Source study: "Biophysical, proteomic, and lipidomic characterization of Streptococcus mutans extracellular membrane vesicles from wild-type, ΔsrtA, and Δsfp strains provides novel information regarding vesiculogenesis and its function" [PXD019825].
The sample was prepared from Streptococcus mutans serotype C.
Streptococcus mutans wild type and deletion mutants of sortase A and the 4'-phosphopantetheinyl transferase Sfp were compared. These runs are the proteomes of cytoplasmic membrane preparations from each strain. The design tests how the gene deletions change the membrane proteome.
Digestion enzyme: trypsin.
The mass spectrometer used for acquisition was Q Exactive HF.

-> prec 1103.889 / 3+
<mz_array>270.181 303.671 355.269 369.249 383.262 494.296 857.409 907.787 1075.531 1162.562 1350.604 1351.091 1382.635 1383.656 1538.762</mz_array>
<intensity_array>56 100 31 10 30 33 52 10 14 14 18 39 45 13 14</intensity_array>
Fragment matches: {"y4": 494.296, "y9": 1075.531, "y10 +S": 1162.562, "y12 +GY": 1382.635, "y14 +GV": 1538.762, "y26(2+)": 1350.604, "b3 +IVG": 270.181, "b4 +I": 383.262, "a4": 355.269, "internal VGIV": 369.249}
Assignment: IVGIVKPQEGTTSESSSAGVGYSHDLTDYLAK (strong, 90%)
Mods: none
Molecular formula: C144H229N37O52
Theoretical neutral mass: 3308.6412 Da
Matched intensity: 55%